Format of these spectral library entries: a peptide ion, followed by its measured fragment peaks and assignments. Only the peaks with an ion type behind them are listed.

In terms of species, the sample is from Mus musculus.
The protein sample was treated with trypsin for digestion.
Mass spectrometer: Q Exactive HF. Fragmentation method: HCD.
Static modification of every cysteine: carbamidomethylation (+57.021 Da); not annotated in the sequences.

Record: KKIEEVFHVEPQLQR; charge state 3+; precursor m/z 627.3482
1153.600 / 145 [y9]
1006.547 / 234 [y8]
876.464 / 106 [y14 2+]
869.482 / 397 [y7]
857.481 / 966 [b7-NH3]
812.421 / 136 [y13 2+]
770.415 / 450 [y6]
641.371 / 749 [y5]
611.345 / 118 [b5-NH3]
506.286 / 171 [b8 2+]
503.771 / 122 [y8 2+]
372.175 / 131 [internal-IEE]
175.118 / 999 [y1]
129.102 / 895 [b2 2+]
120.080 / 200 [F immonium]
Certainty: 99%

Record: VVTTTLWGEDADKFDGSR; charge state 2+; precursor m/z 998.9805
1798.814 / 90 [y16]
1697.776 / 46 [y15]
1596.710 / 144 [y14]
1495.675 / 287 [y13]
1382.594 / 901 [y12]
1364.590 / 45 [y12-H2O]
1196.513 / 999 [y11]
1139.488 / 131 [y10]
1010.451 / 149 [y9]
899.911 / 105 [y16 2+]
895.418 / 238 [y8]
858.469 / 32 [b8]
801.449 / 37 [b7]
798.867 / 38 [y14 2+]
748.341 / 36 [y13 2+]
709.359 / 407 [y6]
597.356 / 127 [b6-H2O]
581.266 / 117 [y5]
502.287 / 41 [b5]
484.274 / 202 [b5-H2O]
417.230 / 53 [internal-TTTL]
383.228 / 138 [b4-H2O]
319.171 / 688 [y3]
300.192 / 155 [b3]
282.180 / 55 [b3-H2O]
203.101 / 33 [internal-TT]
201.123 / 91 [internal-VT]
199.143 / 239 [b2]
185.091 / 176 [internal-TT-H2O]
175.118 / 125 [y1]
171.149 / 282 [a2]
159.091 / 43 [W immonium]
120.080 / 40 [F immonium]
Certainty: 99%

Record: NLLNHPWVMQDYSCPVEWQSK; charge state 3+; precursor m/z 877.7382
1348.655 / 261 [b11]
1120.505 / 365 [y9]
1105.565 / 263 [b9]
1033.479 / 322 [y8]
974.519 / 454 [b8]
873.446 / 999 [y7]
776.388 / 136 [y6]
677.322 / 321 [y5]
592.322 / 260 [b5]
548.278 / 386 [y4]
437.225 / 156 [y7 2+]
375.131 / 289 [internal-MQD]
362.203 / 186 [y3]
344.194 / 162 [y3-H2O]
234.145 / 212 [y2]
228.134 / 289 [b2]
200.139 / 491 [a2]
159.091 / 222 [W immonium]
147.112 / 506 [y1]
136.075 / 858 [Y immonium]
133.043 / 220 [C(cam) immonium]
130.086 / 299 [y1-NH3]
129.102 / 465 [y1-H2O]
Certainty: 99%